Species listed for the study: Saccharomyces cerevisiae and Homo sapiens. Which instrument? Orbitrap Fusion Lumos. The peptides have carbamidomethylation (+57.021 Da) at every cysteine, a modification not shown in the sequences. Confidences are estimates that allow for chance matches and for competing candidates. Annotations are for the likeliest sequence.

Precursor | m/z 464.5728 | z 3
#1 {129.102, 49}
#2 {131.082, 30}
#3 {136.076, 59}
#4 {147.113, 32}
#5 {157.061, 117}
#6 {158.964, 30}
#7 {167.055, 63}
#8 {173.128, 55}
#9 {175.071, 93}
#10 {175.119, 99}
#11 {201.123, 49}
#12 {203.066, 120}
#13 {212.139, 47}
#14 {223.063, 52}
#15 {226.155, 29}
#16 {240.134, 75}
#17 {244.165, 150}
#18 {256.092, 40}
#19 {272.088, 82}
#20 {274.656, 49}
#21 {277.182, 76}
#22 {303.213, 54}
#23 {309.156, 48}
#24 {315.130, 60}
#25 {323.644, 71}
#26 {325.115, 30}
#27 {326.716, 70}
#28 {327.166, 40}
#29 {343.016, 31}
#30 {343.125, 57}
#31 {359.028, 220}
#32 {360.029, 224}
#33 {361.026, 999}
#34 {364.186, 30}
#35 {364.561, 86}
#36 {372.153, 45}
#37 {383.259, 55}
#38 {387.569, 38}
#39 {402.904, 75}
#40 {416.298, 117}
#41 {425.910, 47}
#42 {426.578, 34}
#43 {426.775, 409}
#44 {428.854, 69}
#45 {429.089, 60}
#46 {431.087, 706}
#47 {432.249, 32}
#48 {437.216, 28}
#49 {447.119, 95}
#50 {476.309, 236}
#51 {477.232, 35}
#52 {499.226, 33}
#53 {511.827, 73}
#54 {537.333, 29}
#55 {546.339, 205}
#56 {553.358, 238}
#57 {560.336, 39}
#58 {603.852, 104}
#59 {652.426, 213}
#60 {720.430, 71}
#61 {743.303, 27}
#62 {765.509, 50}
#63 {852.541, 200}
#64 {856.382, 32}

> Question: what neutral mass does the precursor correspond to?
Evaluating 3 × (m/z − 1.00728) gives 1390.697 Da.

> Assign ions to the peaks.
y1 +R (175.119), y2 +K (303.213), y3 +L (416.298), y4 +H (553.358), y4 2+ (277.182), y5 +V (652.426), y5 2+ (326.716), y6 +I (765.509), y6 2+ (383.259), y7 +S (852.541), y7 2+ (426.775), y8 2+ +V (476.309), y9 2+ +A (511.827), b2 +SD (203.066), y10-H3PO4 2+ (546.339), y11-H3PO4 2+ (603.852), b3-H3PO4 (272.088), b4-H3PO4 (343.125), a2 (175.071)

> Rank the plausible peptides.
SDS(ph)AVSIVHLKR
Probability correct: 0.99
Other candidates: none found

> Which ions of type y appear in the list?
y1, y2, y3, y4, y5, y6, y7, y8 and y9.